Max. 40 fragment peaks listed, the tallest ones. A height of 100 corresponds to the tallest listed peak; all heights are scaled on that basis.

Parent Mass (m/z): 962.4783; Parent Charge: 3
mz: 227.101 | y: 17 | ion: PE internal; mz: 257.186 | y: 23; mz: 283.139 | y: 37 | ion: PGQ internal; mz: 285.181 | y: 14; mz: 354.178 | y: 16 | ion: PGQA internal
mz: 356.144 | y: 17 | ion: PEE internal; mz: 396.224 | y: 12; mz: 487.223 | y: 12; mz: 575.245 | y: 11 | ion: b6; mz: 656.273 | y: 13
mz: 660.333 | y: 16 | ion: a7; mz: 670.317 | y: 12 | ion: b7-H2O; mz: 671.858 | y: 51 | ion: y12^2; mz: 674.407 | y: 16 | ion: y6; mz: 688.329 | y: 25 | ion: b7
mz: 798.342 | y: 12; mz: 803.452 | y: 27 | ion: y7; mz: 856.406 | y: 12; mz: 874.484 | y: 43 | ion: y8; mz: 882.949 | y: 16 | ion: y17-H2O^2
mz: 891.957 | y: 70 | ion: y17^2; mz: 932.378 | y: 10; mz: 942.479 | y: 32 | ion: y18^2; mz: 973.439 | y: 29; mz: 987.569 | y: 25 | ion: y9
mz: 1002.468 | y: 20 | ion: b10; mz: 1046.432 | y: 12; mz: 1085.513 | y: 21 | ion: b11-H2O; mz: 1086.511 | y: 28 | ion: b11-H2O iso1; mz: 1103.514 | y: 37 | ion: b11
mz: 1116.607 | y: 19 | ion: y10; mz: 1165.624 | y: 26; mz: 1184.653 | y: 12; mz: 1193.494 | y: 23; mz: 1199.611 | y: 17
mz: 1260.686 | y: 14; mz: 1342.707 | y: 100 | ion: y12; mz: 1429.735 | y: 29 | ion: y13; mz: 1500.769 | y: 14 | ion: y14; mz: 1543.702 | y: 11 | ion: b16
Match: YEGGPAIAGWTPGQASPEELAETAELIK, good
Formula: C129H197N31O44; Theoretical neutral mass: 2884.4131 Da; Share of listed intensity explained: 75%; Backbone bonds with an ion: 12 of 27; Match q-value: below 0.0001; Organism: [Clostridium] asparagiforme; Order taken from the database: Y1-A6, A8-W10, P12-Q14, P17-E18, T23-K28

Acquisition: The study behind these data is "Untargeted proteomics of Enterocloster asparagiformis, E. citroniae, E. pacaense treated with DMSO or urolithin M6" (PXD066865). Experimental condition: material: cell lysate; treatment: vehicle (DMSO); time: 4 h. The digestion used trypsin. Spectrometer: Orbitrap Fusion.